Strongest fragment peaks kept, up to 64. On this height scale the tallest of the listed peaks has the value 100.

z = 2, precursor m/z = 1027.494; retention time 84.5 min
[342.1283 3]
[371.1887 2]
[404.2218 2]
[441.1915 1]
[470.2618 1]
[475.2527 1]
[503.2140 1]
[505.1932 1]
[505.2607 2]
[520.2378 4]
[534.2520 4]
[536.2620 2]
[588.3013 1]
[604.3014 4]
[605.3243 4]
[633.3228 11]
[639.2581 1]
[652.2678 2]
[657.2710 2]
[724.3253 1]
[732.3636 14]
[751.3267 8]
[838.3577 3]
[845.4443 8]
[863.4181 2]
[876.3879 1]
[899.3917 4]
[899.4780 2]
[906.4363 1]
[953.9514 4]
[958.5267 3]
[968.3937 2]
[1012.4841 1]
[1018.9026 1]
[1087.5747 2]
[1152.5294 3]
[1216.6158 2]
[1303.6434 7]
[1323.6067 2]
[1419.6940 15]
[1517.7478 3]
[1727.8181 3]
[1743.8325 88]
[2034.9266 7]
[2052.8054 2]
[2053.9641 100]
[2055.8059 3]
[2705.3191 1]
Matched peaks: y3 +TQR 404.2218, y5 +EA 604.3014, y6 +Q 732.3636, y7 +I 845.4443, y8 +L 958.5267, y9 +E 1087.5747, y10 +E 1216.6158, y11 +S 1303.6434, y13 +DV 1517.7478, y15 +PE 1743.8325, y16 2+ +Y 953.9514, b6 751.3267, b7 +S 838.3577, y15-H2O 2+ 863.4181, p 2053.9641, int(PED) 342.1283, int(YPED) 505.1932, int(PEDVSE) 657.2710
Ranked matches: {"FYPEDVSEELIQEATQR": "almost certain, 99%"}
Modified residues: none
Chemical formula: C90H136N22O33
Monoisotopic mass: 2052.9640 Da
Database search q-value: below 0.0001
Apparently also in the isolation window: IQEYVPGISYIM(+15.99)GFYQK/2 at m/z 1026.51, with b3 371.1887, b4 534.2520, b5 633.3228, y9 1152.5294, y12 1419.6940

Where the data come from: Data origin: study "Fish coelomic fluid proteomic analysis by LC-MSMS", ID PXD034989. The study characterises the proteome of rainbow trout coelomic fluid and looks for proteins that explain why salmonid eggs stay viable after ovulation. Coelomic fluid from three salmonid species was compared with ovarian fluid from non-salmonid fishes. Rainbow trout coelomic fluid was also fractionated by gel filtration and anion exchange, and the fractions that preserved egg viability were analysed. Proteins were proteolysed with trypsin. Data were collected on timsTOF Pro.